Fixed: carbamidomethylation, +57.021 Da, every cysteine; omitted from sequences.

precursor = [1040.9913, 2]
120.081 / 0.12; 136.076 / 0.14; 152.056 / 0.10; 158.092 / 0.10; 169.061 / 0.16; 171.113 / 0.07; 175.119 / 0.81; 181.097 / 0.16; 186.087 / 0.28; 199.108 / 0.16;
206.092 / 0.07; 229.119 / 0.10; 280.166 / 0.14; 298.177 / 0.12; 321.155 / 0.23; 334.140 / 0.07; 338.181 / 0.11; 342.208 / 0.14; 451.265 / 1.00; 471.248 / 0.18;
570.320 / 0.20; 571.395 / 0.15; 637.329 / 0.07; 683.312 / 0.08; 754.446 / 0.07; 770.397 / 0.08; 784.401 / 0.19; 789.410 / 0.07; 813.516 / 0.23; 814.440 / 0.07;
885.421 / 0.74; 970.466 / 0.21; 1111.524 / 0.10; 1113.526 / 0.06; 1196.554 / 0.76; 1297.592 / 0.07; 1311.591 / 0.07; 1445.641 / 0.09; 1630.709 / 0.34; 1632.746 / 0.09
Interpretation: GQPTVMRDPEGEFADIYR - 99%
Modified residues: none; Chemical formula: C90H137N25O30S; Matched intensity: 80%; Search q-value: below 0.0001; Precursor neutral mass: 2079.968 Da; Order taken from the database: G1-Q2, P3-R7, P9-E10, G11-E12, A14-D15
Peak labels: Imm-F (120.081), Imm-Y (136.076), a2 (158.092), b2-NH3 (169.061), int. PT-CO (171.113), y1 (175.119), int. PT-H2O (181.097), b2 (186.087), int. PT (199.108), int. DI (229.119), int. PTV-H2O (280.166), int. PTV (298.177), y2-NH3 (321.155), int. GEF (334.140), y2 (338.181), y3 (451.265), y5 (637.329), b7 (770.397), y6 (784.401), b8 (885.421), y8 (970.466), b10 (1111.524), y10 (1196.554), b12 (1297.592), y11 (1311.591), b15 (1630.709)

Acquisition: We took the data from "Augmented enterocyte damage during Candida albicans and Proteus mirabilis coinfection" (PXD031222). The study's record names Candida albicans and Proteus mirabilis HI4320. Conditions of this sample: strain: HI4320; medium: KBM cell culture medium; treatment: none (unconditioned medium); time: 5 h. The protease used was trypsin. Mass spectrometer used: Q Exactive HF.